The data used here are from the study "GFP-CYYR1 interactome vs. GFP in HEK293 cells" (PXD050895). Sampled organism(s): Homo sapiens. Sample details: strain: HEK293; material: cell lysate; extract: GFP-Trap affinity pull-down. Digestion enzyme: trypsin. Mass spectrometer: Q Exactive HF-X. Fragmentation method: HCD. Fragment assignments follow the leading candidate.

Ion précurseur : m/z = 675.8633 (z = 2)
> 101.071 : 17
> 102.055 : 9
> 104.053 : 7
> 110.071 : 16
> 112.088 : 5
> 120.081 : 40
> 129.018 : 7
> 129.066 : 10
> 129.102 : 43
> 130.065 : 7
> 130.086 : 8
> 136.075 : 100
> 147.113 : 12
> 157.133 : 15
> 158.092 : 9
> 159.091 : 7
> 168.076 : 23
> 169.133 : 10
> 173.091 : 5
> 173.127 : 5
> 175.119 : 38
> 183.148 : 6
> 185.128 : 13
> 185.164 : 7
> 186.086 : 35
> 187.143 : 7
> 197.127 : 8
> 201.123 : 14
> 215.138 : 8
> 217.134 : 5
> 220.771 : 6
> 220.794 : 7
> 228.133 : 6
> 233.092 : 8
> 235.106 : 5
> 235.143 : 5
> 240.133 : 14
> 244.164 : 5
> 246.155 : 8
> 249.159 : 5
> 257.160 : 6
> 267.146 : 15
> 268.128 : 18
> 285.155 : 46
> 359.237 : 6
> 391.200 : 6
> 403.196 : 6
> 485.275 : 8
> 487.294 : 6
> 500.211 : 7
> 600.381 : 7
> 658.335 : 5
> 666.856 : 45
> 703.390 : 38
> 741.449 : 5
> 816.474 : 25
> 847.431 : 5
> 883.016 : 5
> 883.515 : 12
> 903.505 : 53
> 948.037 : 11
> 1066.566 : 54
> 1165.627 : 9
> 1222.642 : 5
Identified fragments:
101.071,a1
112.088,imm R-NH3
136.075,imm Y
157.133,internal-LA-CO
158.092,a2
168.076,b2-H2O
173.127,internal-SI-CO
175.119,y1
185.128,internal-LA
186.086,b2
201.123,internal-SI
246.155,y2
257.160,a3
267.146,b3-H2O
268.128,b3-NH3
285.155,b3
359.237,y3
487.294,y4
600.381,y5
666.856,precursor-H2O(2+)
703.390,y6
816.474,y7
903.505,y8
1066.566,y9
1165.627,y10
1222.642,y11
First choice: QGVYSICLQLAR, almost certain
Modifications: none
Molecular formula: C59H99N17O17S
Share of listed intensity explained: 63%
Protein: Ubiquitin carboxyl-terminal hydrolase 24 (USP24, Q9UPU5)
Residues: 1233-1244
Protein's organism: Homo sapiens
Precursor neutral mass: 1349.712 Da